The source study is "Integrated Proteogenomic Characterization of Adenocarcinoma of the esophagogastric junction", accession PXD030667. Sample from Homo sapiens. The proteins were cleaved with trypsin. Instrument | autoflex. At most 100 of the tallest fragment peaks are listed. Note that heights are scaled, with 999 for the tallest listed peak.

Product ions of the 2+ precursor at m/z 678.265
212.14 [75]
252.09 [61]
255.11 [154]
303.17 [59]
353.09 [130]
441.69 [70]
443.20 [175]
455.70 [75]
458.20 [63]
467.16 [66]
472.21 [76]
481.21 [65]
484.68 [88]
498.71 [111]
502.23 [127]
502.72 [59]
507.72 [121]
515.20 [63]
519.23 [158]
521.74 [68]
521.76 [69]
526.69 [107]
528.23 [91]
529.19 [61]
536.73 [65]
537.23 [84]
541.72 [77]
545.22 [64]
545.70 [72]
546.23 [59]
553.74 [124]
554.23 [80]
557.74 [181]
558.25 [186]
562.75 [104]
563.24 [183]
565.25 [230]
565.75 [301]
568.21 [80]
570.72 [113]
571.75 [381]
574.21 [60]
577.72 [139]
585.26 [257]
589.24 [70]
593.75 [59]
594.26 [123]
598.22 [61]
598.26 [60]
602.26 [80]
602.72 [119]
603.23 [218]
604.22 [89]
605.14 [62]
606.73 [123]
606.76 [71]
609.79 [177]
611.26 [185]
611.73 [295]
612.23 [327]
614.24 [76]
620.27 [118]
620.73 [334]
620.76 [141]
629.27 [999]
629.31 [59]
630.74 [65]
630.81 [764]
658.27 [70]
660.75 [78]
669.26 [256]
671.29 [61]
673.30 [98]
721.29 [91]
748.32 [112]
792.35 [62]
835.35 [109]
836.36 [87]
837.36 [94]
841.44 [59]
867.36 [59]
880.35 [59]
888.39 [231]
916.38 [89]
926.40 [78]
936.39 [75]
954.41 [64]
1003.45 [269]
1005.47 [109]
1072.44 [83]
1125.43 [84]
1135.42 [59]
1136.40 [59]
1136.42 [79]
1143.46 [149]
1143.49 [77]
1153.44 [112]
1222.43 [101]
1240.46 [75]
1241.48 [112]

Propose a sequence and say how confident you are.
AGGS[+79.9663]PASYHGSTSP [99%]

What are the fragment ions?
y6 at 585.26, y7 at 748.32, y8 at 835.35, y10 at 1003.45, y10 2+ at 502.23, y12 2+ at 614.24, b4 at 353.09, b11 2+ at 526.69, b12 at 1153.44, b13 at 1240.46, b13 2+ at 620.73, y9-H2O at 888.39, y11-H3PO4 2+ at 536.73, y12-H3PO4 2+ at 565.25, y13-H3PO4 2+ at 593.75, b4-H3PO4 at 255.11, b8-H3PO4 at 673.30, b10-H3PO4 at 867.36, b11-H3PO4 at 954.41, b12-H2O at 1135.42, b12-H3PO4 2+ at 528.23, b12-H2O 2+ at 568.21, b13-H2O at 1222.43, b13-H3PO4 2+ at 571.75, b13-H2O 2+ at 611.73, a12 at 1125.43, prec-H3PO4 2+ at 629.27, prec-H2O 2+ at 669.26, y11-H3PO4 2+ isotope at 537.23, y12-H3PO4 2+ isotope at 565.75, b13-H2O 2+ isotope at 612.23, b12-H2O isotope at 1136.42

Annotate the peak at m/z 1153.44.
Peak m/z 1153.44 -> b12: the first 12 residues (AGGSPASYHGST), charge 1+.

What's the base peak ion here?
m/z 629.27 is prec-H3PO4 2+: the whole peptide after loss of phosphoric acid.

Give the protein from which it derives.
Isoform 2 of Epsin-2 (EPN2, O95208-2), residues 189 to 202; the same sequence is also encoded elsewhere (other genes: 1).

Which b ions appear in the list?
b4, b11, b12 and b13.